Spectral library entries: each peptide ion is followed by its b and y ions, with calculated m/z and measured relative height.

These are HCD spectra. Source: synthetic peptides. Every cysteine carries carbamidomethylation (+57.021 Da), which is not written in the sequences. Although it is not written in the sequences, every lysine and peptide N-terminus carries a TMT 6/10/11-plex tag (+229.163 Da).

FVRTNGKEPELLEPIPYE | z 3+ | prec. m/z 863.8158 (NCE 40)
    148.0604   6 "y(1)"
    311.1237   74 "y(2)"
    316.7077   2 "b(3)++"
    377.2386   6 "b(1)"
    408.1765   52 "y(3)"
    476.3070   4 "b(2)"
    521.2606   2 "y(4)"
    631.3927   5 "b(7)++"
    632.4081   4 "b(3)"
    695.9140   40 "b(8)++"
    744.4404   7 "b(9)++"
    808.9617   100 "b(10)++"
    847.4988   3 "b(5)"
    865.5037   46 "b(11)++"
    904.5202   2 "b(6)"
    922.0457   24 "b(12)++"
    986.5670   31 "b(13)++"
    1035.0934   12 "b(14)++"
    1057.5702   8 "y(16)++"
    1390.8207   2 "b(8)"

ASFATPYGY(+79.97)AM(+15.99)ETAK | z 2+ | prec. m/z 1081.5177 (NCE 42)
    301.2073   57 "b(1)"
    376.2757   67 "y(1)"
    388.2393   76 "b(2)"
    447.3128   43 "y(2)"
    535.3077   78 "b(3)"
    548.3605   35 "y(3)"
    606.3448   100 "b(4)"
    677.4031   17 "y(4)"
    707.3926   59 "b(5)"
    895.4756   3 "y(6)"
    967.5087   6 "b(7)"
    1024.5302   6 "b(8)"
    1267.5598   2 "b(9)"

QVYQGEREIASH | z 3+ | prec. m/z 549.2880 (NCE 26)
    156.0768   31 "y(1)"
    243.1088   7 "y(2)"
    314.1459   2 "y(3)"
    356.6905   1 "y(6)++"
    358.2288   1 "b(1)"
    457.2972   4 "b(2)"
    545.7958   3 "b(7)++"
    610.3171   4 "b(8)++"
    620.3605   3 "b(3)"
    644.8177   1 "y(11)++"
    666.8591   9 "b(9)++"
    702.3777   36 "b(10)++"
    745.8937   100 "b(11)++"
    898.4377   2 "y(8)"
    934.4832   2 "b(6)"

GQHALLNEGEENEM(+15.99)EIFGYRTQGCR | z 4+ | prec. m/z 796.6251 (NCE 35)
    175.1190   6 "y(1)"
    276.6582   80 "b(3)++"
    287.1917   1 "b(1)"
    312.1768   100 "b(4)++"
    368.7188   51 "b(5)++"
    392.1711   2 "y(3)"
    415.2502   18 "b(2)"
    425.2608   12 "b(6)++"
    482.2823   11 "b(7)++"
    499.2353   3 "y(8)++"
    520.2296   2 "y(4)"
    546.8036   8 "b(8)++"
    552.3091   19 "b(3)"
    572.7695   6 "y(9)++"
    575.3143   3 "b(9)++"
    621.2773   3 "y(5)"
    623.3463   19 "b(4)"
    629.3115   7 "y(10)++"
    639.8356   2 "b(10)++"
    693.8328   5 "y(11)++"
    704.3569   1 "b(11)++"
    736.4304   15 "b(5)"
    761.3784   4 "b(12)++"
    767.3505   6 "y(12)++"
    849.5144   8 "b(6)"
    888.8932   5 "y(14)++"
    953.4146   6 "y(15)++"
    963.5573   2 "b(7)"
    1017.9359   2 "y(16)++"
    1046.4465   14 "y(17)++"
    1092.6000   2 "b(8)"
    1110.9679   4 "y(18)++"
    1167.9894   11 "y(19)++"
    1224.5314   6 "y(20)++"
    1281.0734   3 "y(21)++"

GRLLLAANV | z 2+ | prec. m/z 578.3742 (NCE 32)
    118.0863   3 "y(1)"
    232.1292   24 "y(2)"
    303.1663   4 "y(3)"
    335.2341   5 "b(4)++"
    374.2034   2 "y(4)"
    391.7761   13 "b(5)++"
    427.2947   24 "b(6)++"
    443.2928   3 "b(2)"
    462.8132   39 "b(7)++"
    519.8347   100 "b(8)++"
    556.3768   4 "b(3)"
    669.4609   2 "b(4)"
    782.5450   6 "b(5)"
    853.5821   13 "b(6)"
    924.6192   18 "b(7)"
    1038.6621   5 "b(8)"

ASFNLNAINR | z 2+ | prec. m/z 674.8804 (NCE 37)
    175.1190   69 "y(1)"
    289.1619   11 "y(2)"
    301.2073   40 "b(1)"
    388.2393   30 "b(2)"
    402.2459   7 "y(3)"
    473.2831   15 "y(4)"
    535.3077   29 "b(3)"
    587.3260   13 "y(5)"
    649.3507   100 "b(4)"
    700.4100   15 "y(6)"
    762.4348   47 "b(5)"
    814.4530   16 "y(7)"
    876.4777   54 "b(6)"
    947.5148   56 "b(7)"
    961.5214   18 "y(8)"
    1048.5535   42 "y(9)"
    1060.5989   13 "b(8)"
    1174.6418   28 "b(9)"